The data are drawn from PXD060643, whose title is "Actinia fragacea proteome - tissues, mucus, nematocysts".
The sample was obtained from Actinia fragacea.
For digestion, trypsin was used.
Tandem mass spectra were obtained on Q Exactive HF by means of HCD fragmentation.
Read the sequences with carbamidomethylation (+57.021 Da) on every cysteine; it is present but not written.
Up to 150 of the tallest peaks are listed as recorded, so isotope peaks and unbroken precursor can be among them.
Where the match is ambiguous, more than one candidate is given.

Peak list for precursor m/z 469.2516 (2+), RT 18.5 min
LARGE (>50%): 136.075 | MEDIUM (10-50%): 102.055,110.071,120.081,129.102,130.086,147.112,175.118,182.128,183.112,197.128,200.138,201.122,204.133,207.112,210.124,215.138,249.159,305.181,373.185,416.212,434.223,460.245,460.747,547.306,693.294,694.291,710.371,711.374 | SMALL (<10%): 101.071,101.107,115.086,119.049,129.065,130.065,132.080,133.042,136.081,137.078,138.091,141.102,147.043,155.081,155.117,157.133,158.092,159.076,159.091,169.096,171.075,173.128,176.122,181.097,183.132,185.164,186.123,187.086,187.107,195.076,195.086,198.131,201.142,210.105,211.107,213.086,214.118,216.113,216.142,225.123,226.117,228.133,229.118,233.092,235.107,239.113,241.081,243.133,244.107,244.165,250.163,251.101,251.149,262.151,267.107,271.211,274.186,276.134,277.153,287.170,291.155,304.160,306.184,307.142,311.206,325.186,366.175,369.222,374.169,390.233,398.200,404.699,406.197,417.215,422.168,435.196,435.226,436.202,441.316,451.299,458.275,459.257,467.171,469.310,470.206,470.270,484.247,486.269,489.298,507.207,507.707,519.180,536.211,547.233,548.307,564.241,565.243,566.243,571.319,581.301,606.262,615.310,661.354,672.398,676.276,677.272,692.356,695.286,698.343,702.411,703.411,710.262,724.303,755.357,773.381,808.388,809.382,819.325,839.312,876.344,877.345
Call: QVYIETGK (high, 99%)
Mods: none | Formula: C42H68N10O14 | Mass error: -3.2 ppm | Matched intensity: 52% | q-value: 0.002
Peak assignments: 101.071 = a1, 101.107 = immonium K, 102.055 = immonium E, 129.102 = y1-H2O, 130.086 = y1-NH3, 136.075 = immonium Y, 137.078 = immonium Y isotope, 147.112 = y1, 159.076 = internal TG, 186.123 = y2-H2O, 187.107 = y2-NH3, 200.138 = a2, 201.142 = a2 isotope, 204.133 = y2, 210.124 = b2-H2O, 211.107 = b2-NH3, 215.138 = internal IE-CO, 216.142 = internal IE-CO isotope, 225.123 = internal IE-H2O, 228.133 = b2, 243.133 = internal IE, 249.159 = internal YI-CO, 250.163 = internal YI-CO isotope, 277.153 = internal YI, 287.170 = y3-H2O, 305.181 = y3, 306.184 = y3 isotope, 373.185 = b3-H2O, 374.169 = b3-NH3, 406.197 = internal YIE, 416.212 = y4-H2O, 417.215 = y4-H2O isotope, 434.223 = y4, 435.226 = y4 isotope, 460.245 = precursor-H2O++, 460.747 = precursor-H2O++ isotope, 486.269 = b4-H2O, 547.306 = y5, 548.307 = y5 isotope, 615.310 = b5-H2O, 692.356 = y6-H2O, 710.371 = y6, 711.374 = y6 isotope, 773.381 = b7-H2O